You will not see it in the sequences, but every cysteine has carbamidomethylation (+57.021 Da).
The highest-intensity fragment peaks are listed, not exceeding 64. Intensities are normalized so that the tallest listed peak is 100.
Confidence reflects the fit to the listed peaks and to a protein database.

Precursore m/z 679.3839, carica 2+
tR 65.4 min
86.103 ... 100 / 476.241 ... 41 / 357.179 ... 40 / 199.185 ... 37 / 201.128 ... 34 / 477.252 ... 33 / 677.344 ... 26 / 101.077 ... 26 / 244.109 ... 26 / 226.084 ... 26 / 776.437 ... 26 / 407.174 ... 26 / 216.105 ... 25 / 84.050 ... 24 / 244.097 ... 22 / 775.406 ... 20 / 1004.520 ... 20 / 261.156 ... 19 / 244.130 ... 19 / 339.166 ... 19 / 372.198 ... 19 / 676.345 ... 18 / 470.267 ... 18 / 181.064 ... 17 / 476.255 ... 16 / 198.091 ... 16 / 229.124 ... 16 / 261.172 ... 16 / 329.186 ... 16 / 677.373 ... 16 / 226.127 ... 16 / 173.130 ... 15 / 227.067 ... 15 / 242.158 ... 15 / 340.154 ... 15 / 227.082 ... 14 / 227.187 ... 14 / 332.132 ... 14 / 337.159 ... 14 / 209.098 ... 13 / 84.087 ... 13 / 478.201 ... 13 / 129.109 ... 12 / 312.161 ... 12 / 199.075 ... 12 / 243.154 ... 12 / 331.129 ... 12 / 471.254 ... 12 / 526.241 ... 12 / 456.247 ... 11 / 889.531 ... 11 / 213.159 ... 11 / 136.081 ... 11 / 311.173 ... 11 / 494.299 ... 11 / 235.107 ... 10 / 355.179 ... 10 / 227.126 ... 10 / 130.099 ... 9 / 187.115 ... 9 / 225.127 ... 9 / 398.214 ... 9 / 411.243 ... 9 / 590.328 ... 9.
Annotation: a2 199.185; y2-NH3 244.130; y2 261.156; y3-NH3 372.198; b4 470.267; y4 476.241; y6 676.345; y7 775.406
Best hit: LLQDIVSISQNK (confidence 0.90)
Formula: C59H104N16O20 | Mass error: -5.9 ppm | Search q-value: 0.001 | Residues whose order the peaks leave open: L1-D4, S7-I8, S9-Q10, N11-K12

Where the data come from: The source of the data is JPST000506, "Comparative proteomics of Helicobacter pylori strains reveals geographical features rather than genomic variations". The study profiles the whole proteomes of 7 Helicobacter pylori strains by LC-MS/MS. It searches the data against a non-redundant tryptic peptide database built from 52 sequenced H. pylori genomes, so that strains without a sequenced genome can also be analysed. Strains are clustered by proteome profile and compared with genome-based clustering, and phosphorylation sites are identified. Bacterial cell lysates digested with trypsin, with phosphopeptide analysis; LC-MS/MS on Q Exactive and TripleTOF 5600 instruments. Sample conditions: organism: Helicobacter pylori. Protein cleavage by trypsin.